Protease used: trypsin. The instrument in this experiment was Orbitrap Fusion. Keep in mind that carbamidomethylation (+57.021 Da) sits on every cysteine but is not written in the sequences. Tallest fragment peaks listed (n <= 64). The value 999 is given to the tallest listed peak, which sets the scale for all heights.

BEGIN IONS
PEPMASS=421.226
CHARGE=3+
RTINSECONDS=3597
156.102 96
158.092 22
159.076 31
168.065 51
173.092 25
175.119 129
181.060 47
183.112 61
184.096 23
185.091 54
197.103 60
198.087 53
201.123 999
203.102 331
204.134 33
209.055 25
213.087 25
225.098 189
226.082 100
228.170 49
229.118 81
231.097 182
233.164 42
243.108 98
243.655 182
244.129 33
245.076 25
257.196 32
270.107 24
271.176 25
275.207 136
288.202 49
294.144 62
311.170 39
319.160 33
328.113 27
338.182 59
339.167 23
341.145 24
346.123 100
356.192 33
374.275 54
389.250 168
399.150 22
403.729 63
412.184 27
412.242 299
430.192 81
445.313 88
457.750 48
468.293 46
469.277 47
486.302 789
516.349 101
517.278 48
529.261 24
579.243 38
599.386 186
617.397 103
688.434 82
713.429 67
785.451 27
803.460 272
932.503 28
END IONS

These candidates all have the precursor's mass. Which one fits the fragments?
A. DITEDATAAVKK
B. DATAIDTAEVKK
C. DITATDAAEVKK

A, peptide DITEDATAAVKK. In terms of matched b and y ions, the counts are 10 for A, 2 for B and 5 for C.

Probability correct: 99%
Labelled peaks: 201.123 a2, 229.118 b2, 244.129 int. ATA, 257.196 y2-H2O, 275.207 y2, 328.113 int. TED-H2O, 346.123 int. TED, 374.275 y3, 445.313 y4, 457.750 y9-H2O²⁺, 516.349 y5, 517.278 y10²⁺, 599.386 y6-H2O, 617.397 y6, 688.434 y7, 785.451 y8-H2O, 803.460 y8, 932.503 y9